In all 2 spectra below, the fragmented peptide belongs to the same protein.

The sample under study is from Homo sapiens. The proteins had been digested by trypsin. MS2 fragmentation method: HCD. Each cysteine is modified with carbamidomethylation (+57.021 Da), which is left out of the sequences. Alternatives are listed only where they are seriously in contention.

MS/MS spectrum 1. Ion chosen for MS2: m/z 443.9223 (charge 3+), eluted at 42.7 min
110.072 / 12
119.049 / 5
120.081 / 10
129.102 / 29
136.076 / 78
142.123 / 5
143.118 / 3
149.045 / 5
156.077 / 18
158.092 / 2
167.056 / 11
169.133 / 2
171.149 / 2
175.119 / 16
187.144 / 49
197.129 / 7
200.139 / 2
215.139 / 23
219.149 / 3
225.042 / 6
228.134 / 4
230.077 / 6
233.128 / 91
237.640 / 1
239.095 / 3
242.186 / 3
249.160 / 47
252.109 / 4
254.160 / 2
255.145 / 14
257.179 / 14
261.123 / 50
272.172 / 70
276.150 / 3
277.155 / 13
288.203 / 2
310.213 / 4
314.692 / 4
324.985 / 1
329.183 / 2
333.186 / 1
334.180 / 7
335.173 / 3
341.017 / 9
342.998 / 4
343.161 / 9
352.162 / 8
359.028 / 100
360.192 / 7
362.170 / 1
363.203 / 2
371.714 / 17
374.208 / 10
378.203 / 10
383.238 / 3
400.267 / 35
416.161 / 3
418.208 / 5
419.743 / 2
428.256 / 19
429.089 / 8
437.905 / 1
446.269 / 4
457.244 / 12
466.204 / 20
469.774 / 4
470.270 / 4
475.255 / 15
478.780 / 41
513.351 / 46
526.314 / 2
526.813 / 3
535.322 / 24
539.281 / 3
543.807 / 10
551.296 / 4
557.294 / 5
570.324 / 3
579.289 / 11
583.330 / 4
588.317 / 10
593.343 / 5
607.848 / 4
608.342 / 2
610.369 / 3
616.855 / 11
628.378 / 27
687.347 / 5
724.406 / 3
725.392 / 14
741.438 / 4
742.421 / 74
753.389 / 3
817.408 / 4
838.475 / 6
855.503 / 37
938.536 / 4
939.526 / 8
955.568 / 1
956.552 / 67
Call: PYITINN[+0.9840]LKPR
Confidence in the match: 99%
Matched peaks: 175.119 [y1] | 272.172 [y2] | 400.267 [y3] | 513.351 [y4] | 257.179 [y4++] | 628.378 [y5] | 314.692 [y5++] | 742.421 [y6] | 371.714 [y6++] | 855.503 [y7] | 428.256 [y7++] | 956.552 [y8] | 478.780 [y8++] | 535.322 [y9++] | 616.855 [y10++] | 261.123 [b2] | 374.208 [b3] | 475.255 [b4] | 817.408 [b7] | 158.092 [y1-NH3] | 254.160 [y2-H2O] | 255.145 [y2-NH3] | 383.238 [y3-NH3] | 725.392 [y6-NH3] | 363.203 [y6-NH3++] | 838.475 [y7-NH3] | 419.743 [y7-NH3++] | 938.536 [y8-H2O] | 939.526 [y8-NH3] | 469.774 [y8-H2O++] | 470.270 [y8-NH3++] | 526.314 [y9-H2O++] | 526.813 [y9-NH3++] | 607.848 [y10-H2O++] | 608.342 [y10-NH3++] | 457.244 [b4-H2O] | 570.324 [b5-H2O] | 233.128 [a2] | 187.144 [internal IT-CO] | 197.129 [internal IT-H2O] | 200.139 [internal IN-CO] | 215.139 [internal IT] | 228.134 [internal IN] | 230.077 [internal NN[+0.9840]] | 242.186 [internal LK] | 249.160 [internal YI-CO] | 277.155 [internal YI] | 329.183 [internal TIN] | 343.161 [internal INN[+0.9840]] | 360.192 [internal YIT-H2O] | 378.203 [internal YIT] | 136.076 [Y immonium]

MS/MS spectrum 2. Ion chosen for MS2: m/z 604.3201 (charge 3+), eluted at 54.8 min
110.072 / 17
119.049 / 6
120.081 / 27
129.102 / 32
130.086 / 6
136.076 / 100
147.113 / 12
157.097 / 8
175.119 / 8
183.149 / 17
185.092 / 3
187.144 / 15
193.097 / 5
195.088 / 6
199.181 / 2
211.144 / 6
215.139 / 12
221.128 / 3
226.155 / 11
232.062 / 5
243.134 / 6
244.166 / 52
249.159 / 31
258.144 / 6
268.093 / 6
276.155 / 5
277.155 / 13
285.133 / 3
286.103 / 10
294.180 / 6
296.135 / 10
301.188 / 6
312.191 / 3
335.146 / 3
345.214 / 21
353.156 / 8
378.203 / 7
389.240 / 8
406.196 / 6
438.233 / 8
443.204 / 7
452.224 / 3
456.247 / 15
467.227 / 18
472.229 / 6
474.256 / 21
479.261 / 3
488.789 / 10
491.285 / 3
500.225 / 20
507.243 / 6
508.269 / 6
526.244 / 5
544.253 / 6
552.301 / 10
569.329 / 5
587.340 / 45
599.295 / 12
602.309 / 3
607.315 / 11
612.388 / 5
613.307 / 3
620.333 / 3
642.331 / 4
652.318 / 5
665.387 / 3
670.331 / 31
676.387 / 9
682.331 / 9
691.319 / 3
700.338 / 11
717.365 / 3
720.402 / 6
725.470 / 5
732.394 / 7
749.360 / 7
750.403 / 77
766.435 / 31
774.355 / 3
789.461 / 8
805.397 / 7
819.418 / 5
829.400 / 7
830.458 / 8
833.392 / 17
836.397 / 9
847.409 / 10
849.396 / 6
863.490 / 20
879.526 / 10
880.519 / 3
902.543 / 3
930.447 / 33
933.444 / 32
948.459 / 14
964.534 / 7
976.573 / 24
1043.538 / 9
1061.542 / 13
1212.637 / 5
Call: GVTGHFTFTLYLETPK
Confidence in the match: 99%
Matched peaks: 147.113 [y1] | 244.166 [y2] | 345.214 [y3] | 474.256 [y4] | 587.340 [y5] | 750.403 [y6] | 863.490 [y7] | 964.534 [y8] | 157.097 [b2] | 258.144 [b3] | 452.224 [b5] | 599.295 [b6] | 700.338 [b7] | 847.409 [b8] | 948.459 [b9] | 1061.542 [b10] | 130.086 [y1-NH3] | 226.155 [y2-H2O] | 456.247 [y4-H2O] | 569.329 [y5-H2O] | 732.394 [y6-H2O] | 819.418 [y14-NH3++] | 682.331 [b7-H2O] | 829.400 [b8-H2O] | 930.447 [b9-H2O] | 1043.538 [b10-H2O] | 129.102 [a2] | 187.144 [internal TL-CO] | 195.088 [internal GH] | 215.139 [internal TL] | 243.134 [internal LE] | 249.159 [internal LY-CO] | 277.155 [internal LY] | 285.133 [internal HF] | 296.135 [internal TGH] | 378.203 [internal TLY] | 406.196 [internal YLE] | 443.204 [internal TGHF] | 491.285 [internal TLYL] | 507.243 [internal YLET] | 110.072 [H immonium] | 120.081 [F immonium] | 136.076 [Y immonium]

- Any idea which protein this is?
  Pregnancy-specific beta-1-glycoprotein 8 (PSG8, Q9UQ74).

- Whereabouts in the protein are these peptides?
  GVTGHFTFTLYLETPK (133-148), PYITINNLKPR (242-252).

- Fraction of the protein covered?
  The peptides include 27 of the 426 residues of the protein (6%).